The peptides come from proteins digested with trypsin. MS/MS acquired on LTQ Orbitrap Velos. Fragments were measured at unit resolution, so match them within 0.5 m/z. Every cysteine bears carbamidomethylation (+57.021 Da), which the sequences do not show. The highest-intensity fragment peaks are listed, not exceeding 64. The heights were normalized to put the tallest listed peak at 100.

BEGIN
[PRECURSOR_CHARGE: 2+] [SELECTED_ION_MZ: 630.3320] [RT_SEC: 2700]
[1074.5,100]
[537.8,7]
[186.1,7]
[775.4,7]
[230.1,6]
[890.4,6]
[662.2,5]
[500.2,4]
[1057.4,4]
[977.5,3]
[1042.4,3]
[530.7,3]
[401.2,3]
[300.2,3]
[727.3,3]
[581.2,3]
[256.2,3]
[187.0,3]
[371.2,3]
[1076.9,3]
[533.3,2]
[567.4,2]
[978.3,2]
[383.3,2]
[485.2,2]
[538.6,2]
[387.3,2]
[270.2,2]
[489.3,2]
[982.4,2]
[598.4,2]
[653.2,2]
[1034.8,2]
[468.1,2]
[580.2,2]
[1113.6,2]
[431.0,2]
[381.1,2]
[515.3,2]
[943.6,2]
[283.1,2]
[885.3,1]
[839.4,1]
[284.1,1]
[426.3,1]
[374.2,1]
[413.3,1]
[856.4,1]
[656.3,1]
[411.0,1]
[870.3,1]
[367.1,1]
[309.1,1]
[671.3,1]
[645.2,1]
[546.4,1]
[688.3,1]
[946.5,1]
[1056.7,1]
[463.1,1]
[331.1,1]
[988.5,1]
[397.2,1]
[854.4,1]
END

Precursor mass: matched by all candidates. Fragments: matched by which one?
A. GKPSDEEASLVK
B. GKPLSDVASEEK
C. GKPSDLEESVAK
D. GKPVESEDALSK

Answer: C (GKPSDLEESVAK). b and y ions matched to peaks: 10 for A, 9 for B, 17 for C and 11 for D.

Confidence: 99%
Fragment annotation: b2 at 186.1 | y3-NH3 at 300.2 | b5 at 485.2 | y5 at 533.3 | y10++ at 537.8 | b6-NH3 at 581.2 | y6 at 662.2 | b7 at 727.3 | y7 at 775.4 | y8 at 890.4 | y9 at 977.5 | y9 iso1 at 978.3 | b10 at 1042.4 | y10-NH3 at 1057.4 | y10 at 1074.5